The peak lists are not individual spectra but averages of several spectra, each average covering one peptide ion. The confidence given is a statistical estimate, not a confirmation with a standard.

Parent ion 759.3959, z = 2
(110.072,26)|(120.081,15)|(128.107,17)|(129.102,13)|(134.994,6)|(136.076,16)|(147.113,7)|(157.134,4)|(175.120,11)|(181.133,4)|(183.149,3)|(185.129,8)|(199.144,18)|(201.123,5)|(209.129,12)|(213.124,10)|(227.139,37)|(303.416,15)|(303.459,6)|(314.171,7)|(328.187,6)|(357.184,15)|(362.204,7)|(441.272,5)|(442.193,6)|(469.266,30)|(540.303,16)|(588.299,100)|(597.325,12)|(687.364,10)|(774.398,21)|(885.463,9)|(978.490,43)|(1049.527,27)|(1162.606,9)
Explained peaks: y1 (147.113), y3 (362.204), y5 (588.299), y6 (687.364), y7 (774.398), y9 (978.490), y10 (1049.527), y11 (1162.606), b2 (227.139), b4 (469.266), b5 (540.303), b6 (597.325), y1-H2O (129.102), b2-H2O (209.129), a1 (128.107), a2 (199.144), a3 (328.187), a4 (441.272), int LA-CO (157.134), int LA (185.129), int AEL (314.171), int PENT (442.193), immonium F (120.081)
Interpretation: [Acetyl]-IAELAGFSVPENTK - 0.99
Share of listed intensity explained: 77%; From protein: Bifunctional aldehyde-alcohol dehydrogenase AdhE (adhE, P0A9Q7); Organism: Escherichia coli

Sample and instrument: This one is from Escherichia coli. Fragmentation method: HCD.